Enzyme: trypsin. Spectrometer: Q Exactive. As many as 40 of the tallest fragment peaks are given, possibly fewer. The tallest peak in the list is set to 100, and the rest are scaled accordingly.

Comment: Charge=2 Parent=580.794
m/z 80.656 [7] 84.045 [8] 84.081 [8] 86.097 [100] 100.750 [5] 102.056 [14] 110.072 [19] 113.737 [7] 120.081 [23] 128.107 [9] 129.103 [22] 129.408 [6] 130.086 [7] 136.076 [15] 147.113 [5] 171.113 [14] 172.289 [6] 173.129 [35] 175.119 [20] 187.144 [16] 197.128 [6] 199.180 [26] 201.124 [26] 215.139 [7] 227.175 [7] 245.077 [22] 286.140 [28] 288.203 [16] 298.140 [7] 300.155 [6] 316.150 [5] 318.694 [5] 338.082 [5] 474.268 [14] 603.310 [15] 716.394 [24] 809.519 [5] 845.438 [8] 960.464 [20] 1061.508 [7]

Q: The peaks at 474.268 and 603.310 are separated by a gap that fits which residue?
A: A difference of 129.042 is observed; it matches glutamate (E), residue mass 129.043.

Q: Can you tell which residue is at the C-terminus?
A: Arginine, written R.

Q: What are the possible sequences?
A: VTDELEGELR
Probability: 99%

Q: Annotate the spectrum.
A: 84.045: imm(E-H2O); 86.097: imm(L/I); 102.056: imm(E); 173.129: a2; 175.119: y1; 201.124: b2; 245.077: int. DE; 288.203: y2; 298.140: b3-H2O; 300.155: int. LEG; 316.150: b3; 474.268: y4; 603.310: y5; 716.394: y6; 845.438: y7; 960.464: y8; 1061.508: y9

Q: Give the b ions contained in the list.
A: b2 and b3.

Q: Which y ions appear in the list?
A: y1, y2, y4, y5, y6, y7, y8 and y9.

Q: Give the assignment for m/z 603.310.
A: The peak at m/z 603.310 is y5: the last 5 residues (EGELR), charge 1+.

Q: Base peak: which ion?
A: m/z 86.097 is due to imm(L/I), that is, the immonium ion of leucine or isoleucine.